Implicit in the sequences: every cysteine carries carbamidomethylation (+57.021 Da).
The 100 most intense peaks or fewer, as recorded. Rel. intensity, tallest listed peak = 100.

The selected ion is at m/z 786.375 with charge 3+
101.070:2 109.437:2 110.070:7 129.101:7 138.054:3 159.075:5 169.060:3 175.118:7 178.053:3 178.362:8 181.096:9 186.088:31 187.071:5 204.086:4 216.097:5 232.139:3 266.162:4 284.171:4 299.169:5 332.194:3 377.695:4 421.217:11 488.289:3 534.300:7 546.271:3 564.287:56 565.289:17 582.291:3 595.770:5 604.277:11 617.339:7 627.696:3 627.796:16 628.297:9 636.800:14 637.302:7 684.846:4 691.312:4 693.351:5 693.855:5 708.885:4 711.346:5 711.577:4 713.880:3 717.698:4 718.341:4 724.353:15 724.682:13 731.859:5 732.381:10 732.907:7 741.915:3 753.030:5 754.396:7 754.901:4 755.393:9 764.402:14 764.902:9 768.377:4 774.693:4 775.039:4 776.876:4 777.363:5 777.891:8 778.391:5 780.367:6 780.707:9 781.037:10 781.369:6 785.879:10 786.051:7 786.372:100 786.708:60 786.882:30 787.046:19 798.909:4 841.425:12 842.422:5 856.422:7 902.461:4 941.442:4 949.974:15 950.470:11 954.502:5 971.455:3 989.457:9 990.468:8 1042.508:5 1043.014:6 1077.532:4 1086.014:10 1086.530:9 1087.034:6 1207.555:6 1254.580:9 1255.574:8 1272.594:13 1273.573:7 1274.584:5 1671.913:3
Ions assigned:
786.372 parent(3+)
786.708 parent(3+) M+1
787.046 parent(3+) M+2
724.353 y(19)(3+)
949.974 y(16)(2+)
724.682 y(19)(3+) M+1
841.425 y(7)
950.470 y(16)(2+) M+1
421.217 y(7)(2+)
781.037 parent-H2O(3+) M+2
1086.014 y(19)(2+)
780.707 parent-H2O(3+) M+1
617.339 y(5)
110.070 Imm-H
175.118 y(1)
534.300 y(9)(2+)
754.396 y(6)
780.367 parent-H2O(3+)
1043.014 y(18)(2+) M+1
781.369 parent-H2O(3+) M+3
1042.508 y(18)(2+)
159.075 a(2)
187.071 b(2)
954.502 y(8)
842.422 y(7) M+1
377.695 y(6)(2+)
1077.532 y(19)-NH3(2+)
798.909 y(13)(2+)
941.442 y(16)-NH3(2+)
488.289 y(4)
169.060 b(2)-H2O
232.139 y(2)
101.070 Imm-Q
Putative IDs:
1. GESGQSTNREQ(deam)DLLSHEQKGR [75%]
2. GESGQSTN(deam)REQDLLSHEQKGR [15%]
The site of the modification is ambiguous.
Species: Homo sapiens
Measured neutral mass: 2356.103 Da

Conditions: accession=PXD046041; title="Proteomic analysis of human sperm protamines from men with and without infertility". Taxon: Homo sapiens. For digestion, trypsin was used. Instrument: Orbitrap Fusion Lumos.